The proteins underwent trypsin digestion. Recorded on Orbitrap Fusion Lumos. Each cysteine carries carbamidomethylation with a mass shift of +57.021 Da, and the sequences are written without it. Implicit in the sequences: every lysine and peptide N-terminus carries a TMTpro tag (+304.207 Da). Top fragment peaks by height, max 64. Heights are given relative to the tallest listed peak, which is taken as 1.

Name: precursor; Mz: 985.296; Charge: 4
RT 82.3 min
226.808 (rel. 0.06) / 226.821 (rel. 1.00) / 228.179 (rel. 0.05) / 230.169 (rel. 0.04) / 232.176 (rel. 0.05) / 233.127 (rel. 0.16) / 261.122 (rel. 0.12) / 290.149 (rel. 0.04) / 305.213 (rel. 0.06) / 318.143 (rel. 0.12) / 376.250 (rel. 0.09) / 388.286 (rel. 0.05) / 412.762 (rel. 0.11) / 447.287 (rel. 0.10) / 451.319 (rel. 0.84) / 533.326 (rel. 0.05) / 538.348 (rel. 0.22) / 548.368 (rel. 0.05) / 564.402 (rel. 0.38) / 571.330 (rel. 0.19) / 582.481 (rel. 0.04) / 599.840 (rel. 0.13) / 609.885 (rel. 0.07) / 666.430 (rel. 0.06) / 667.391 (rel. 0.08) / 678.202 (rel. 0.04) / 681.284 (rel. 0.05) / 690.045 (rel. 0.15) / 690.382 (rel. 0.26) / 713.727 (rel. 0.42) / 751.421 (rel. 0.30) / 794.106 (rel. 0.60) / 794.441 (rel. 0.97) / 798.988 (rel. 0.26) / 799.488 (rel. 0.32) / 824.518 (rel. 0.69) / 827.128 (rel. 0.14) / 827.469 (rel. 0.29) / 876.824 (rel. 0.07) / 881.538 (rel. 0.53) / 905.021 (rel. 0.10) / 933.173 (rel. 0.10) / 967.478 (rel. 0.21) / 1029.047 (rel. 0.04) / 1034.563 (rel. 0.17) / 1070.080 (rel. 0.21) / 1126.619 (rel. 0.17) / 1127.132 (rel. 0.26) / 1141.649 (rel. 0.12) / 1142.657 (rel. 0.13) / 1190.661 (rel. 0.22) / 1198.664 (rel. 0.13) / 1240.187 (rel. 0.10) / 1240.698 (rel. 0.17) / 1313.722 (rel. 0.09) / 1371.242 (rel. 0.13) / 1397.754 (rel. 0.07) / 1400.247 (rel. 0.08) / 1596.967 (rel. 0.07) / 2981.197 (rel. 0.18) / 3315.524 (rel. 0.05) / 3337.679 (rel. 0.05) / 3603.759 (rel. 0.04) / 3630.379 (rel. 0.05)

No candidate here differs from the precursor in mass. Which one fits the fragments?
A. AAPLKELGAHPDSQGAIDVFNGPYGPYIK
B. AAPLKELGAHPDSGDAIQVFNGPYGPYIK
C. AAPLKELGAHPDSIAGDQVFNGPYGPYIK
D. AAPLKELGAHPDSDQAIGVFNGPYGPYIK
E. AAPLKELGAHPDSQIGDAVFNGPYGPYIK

B
b and y ion matches: 22 for A, 28 for B, 24 for C, 24 for D and 22 for E.

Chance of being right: 0.99
Matched peaks: 233.127 = internal PY-CO | 261.122 = internal PY | 305.213 = tag ion | 318.143 = internal GPY | 376.250 = b1 | 412.762 = y4++ | 447.287 = b2 | 451.319 = y1 | 564.402 = y2 | 571.330 = y7++ | 599.840 = y8++ | 609.885 = b6++ | 666.430 = b7++ | 690.045 = b15+++ | 690.382 = b15+++ 13C | 713.727 = b16+++ | 751.421 = b17+++ | 794.106 = b18+++ | 794.441 = b18+++ 13C | 798.988 = b10++ | 799.488 = b10++ 13C | 824.518 = y4 | 827.128 = b19+++ | 827.469 = b19+++ 13C | 881.538 = y5 | 905.021 = b12++ | 933.173 = b22+++ | 1034.563 = b15++ | 1070.080 = b16++ | 1126.619 = b17++ | 1141.649 = y7 | 1142.657 = y7 13C | 1190.661 = b18++ | 1198.664 = y8 | 1240.187 = b19++ | 1240.698 = b19++ 13C | 1313.722 = b20++ | 1596.967 = b10